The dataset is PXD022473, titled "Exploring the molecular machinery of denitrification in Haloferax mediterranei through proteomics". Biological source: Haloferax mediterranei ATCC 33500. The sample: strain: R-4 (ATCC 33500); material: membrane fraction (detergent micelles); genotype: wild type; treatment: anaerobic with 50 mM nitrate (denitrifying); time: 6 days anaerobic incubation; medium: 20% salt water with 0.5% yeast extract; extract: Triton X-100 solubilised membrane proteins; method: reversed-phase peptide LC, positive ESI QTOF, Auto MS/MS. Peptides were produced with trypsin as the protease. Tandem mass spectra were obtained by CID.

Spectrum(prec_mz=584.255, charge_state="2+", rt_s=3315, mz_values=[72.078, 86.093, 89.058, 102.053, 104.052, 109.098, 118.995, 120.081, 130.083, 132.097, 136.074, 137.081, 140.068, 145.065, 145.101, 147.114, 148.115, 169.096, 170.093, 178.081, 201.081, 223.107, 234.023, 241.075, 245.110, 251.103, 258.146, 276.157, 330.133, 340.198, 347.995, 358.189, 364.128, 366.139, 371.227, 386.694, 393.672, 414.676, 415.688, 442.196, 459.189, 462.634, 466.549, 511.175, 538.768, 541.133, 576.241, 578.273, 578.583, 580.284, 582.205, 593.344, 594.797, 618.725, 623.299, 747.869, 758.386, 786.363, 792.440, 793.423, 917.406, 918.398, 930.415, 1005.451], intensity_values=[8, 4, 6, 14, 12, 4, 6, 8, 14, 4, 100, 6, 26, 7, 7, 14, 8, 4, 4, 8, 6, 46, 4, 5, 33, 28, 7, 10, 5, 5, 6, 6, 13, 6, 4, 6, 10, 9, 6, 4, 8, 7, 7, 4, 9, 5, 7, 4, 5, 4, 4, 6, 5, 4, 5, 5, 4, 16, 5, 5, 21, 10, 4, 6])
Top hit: YSMYEAFEK
Confidence in the match: 99%
Not ruled out: none
PTMs: none
Chemical formula: C54H74N10O17S
Bond coverage: 5 of 8
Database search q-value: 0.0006
From protein: ABC transporter substrate-binding protein (HFX_1692, I3R588)
Neutral mass: 1166.495 Da
Residues the ladder does not order: Y1-S2, E5-F7
Annotated peaks: y1 at 147.114 | y2 at 276.157 | y5 at 623.299 | y6 at 786.363 | y7 at 917.406 | b2 at 251.103 | y2-H2O at 258.146 | b3-H2O at 364.128 | a2 at 223.107 | imm(E) at 102.053 | imm(M) at 104.052 | imm(F) at 120.081 | imm(Y) at 136.074